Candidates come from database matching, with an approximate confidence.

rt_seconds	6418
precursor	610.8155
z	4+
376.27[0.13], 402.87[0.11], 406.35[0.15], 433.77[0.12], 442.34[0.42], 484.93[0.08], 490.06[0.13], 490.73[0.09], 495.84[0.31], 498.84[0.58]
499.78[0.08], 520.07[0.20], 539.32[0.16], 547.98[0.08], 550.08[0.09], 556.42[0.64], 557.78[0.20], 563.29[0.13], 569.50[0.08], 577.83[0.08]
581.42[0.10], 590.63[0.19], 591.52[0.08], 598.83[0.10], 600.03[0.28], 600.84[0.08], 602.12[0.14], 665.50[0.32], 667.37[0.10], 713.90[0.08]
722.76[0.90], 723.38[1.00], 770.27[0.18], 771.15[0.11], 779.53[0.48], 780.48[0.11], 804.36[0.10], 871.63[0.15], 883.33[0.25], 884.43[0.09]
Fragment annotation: 376.27 y1 +K[+229.1629], 539.32 y2 +Y, 667.37 y3 +Q, 804.36 y4 +H, 402.87 y4²⁺, 495.84 y6²⁺ +GE, 665.50 y9²⁺ +LPE, 722.76 y10²⁺ +D, 779.53 y11²⁺ +L, 520.07 y11³⁺, 557.78 y12³⁺ +I, 871.63 y13²⁺ +A, 581.42 y13³⁺, 600.03 b5, 770.27 b7 +VA, 883.33 b8 +I, 442.34 b8²⁺, 498.84 b9²⁺ +L, 556.42 b10²⁺ +D, 713.90 y10-H2O²⁺, 600.84 b5 isotope, 771.15 b7 isotope, 884.43 b8 isotope
Peptide candidates: {"SHNNFVAILDLPEGEHQYK[+229.1629]": "firm"}
Chemical formula: C107[13C]4H167N28[15N]O33 | Error: -2.3 ppm | Backbone bonds with an ion: 11 of 18 | Species: Homo sapiens | Neutral mass: 2439.233 Da | Residues whose order the peaks leave open: S1-F5, L11-E13, G14-E15

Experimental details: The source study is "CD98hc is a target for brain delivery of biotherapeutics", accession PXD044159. The sample was prepared from Homo sapiens. Protease for the digest: trypsin. Data were collected with CID fragmentation on Orbitrap Fusion. Fragment masses are of low resolution, good to about 0.5 m/z.